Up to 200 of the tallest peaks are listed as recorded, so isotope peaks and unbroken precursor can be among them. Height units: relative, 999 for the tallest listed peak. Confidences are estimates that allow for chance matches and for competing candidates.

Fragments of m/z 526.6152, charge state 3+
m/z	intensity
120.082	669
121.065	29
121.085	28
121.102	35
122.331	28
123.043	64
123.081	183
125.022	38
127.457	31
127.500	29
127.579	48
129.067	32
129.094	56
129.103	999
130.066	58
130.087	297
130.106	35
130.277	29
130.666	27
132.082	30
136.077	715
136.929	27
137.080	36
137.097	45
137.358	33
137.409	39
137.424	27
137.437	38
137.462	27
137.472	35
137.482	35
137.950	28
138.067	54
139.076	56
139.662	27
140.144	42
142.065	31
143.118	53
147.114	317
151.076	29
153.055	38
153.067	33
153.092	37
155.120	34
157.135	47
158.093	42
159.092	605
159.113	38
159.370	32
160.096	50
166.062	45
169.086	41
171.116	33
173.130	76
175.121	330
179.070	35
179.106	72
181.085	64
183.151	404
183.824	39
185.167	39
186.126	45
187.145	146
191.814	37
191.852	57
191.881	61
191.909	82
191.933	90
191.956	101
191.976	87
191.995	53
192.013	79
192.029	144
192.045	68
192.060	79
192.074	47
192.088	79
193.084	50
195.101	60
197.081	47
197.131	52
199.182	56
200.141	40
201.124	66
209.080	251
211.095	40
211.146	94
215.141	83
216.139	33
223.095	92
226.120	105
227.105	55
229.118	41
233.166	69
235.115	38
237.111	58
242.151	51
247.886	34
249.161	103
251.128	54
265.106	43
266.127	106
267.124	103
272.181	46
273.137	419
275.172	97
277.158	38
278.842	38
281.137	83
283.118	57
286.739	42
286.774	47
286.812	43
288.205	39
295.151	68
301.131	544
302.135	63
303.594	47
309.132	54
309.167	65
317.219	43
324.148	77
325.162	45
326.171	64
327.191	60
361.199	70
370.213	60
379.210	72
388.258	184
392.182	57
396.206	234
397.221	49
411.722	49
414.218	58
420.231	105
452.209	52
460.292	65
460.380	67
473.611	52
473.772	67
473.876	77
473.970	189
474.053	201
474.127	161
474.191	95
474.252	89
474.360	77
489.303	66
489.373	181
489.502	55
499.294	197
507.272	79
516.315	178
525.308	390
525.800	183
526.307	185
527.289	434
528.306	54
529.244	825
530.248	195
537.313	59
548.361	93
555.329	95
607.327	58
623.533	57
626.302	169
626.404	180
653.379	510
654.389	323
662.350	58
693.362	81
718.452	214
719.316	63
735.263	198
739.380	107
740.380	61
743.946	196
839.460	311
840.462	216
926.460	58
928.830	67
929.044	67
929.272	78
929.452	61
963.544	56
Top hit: HYLDPLWHQLGAK
Match probability: 99%
Could also be: none in contention
Formula: C75H108N20O18
Calculated mass: 1576.8150 Da
Bonds covered: 10 of 12
Fragment assignments:
  129.103 y1-18
  130.087 y1-17
  130.106 y1-18+i
  136.077 immonium Y
  137.080 immonium Y+i
  142.065 b2-18^2
  147.114 y1
  159.092 immonium W
  160.096 immonium W+i
  200.141 y2-18
  201.124 y2-17
  242.151 int LGA
  273.137 a2
  275.172 y3
  283.118 b2-18
  301.131 b2
  302.135 b2+i
  326.171 int LDP
  327.191 y6^2
  370.213 int QLGA
  379.210 int HQL
  388.258 y4
  392.182 int YLD
  396.206 b3-18
  411.722 y7-17^2
  414.218 b3
  420.231 y7^2
  452.209 int WHQ
  499.294 y5-17
  516.315 y5
  529.244 b4
  530.248 b4+i
  626.302 b5
  653.379 y6
  662.350 int PLWHQ
  739.380 b6
  740.380 b6+i
  839.460 y7
  840.462 y7+i

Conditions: Taxonomy: Homo sapiens. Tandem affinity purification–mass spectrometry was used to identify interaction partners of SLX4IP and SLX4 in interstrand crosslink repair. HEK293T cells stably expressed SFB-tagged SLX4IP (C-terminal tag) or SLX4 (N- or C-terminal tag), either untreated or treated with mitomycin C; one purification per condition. Sample conditions: strain: HEK293T; material: cells; treatment: untreated; extract: tandem affinity purification (streptavidin and S-protein beads). Enzyme: trypsin. Run on Q Exactive, fragmented with HCD.